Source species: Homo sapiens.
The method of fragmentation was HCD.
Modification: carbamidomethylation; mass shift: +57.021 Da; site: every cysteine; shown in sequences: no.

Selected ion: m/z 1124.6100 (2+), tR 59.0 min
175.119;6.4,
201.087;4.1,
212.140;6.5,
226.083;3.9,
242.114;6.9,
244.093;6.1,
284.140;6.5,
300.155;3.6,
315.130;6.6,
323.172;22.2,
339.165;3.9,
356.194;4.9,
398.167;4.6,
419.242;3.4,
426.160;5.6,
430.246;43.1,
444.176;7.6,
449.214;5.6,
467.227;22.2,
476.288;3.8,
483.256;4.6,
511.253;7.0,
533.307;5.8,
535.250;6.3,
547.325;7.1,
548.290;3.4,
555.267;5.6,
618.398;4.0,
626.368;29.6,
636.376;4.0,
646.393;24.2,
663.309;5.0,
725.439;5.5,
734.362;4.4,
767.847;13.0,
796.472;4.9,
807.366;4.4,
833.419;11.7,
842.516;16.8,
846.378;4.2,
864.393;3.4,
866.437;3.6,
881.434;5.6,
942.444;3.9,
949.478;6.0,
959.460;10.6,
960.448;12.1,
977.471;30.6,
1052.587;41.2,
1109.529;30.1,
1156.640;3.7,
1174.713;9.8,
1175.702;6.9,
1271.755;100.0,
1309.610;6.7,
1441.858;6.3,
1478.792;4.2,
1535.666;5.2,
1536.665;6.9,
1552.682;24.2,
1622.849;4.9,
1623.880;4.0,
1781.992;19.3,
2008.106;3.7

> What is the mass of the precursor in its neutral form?
2247.205 Da, which is the difference m/z − 1.00728 multiplied by 2.

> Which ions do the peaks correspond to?
mz,ion
430.25,y3
626.37,y5
725.44,y6
796.47,y7
1174.71,y11
1271.76,y12
636.38,y12++
1441.86,y14
1781.99,y17
1052.59,y20++
242.11,b3
339.17,b4
467.23,b5
807.37,b8
864.39,b9
977.47,b10
1622.85,b17
449.21,b5-H2O
846.38,b9-H2O
959.46,b10-H2O
960.45,b10-NH3
949.48,a10
244.09,int. DQ
284.14,int. PW
323.17,int. PPQ
398.17,int. PDQG
476.29,int. PPPLA
511.25,int. PDQGL
535.25,int. PPQPD
547.33,int. PPPLAA
663.31,int. PPQPDQ

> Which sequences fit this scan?
SGPPQPDQGLPPPLAAVPVPWK [near certain]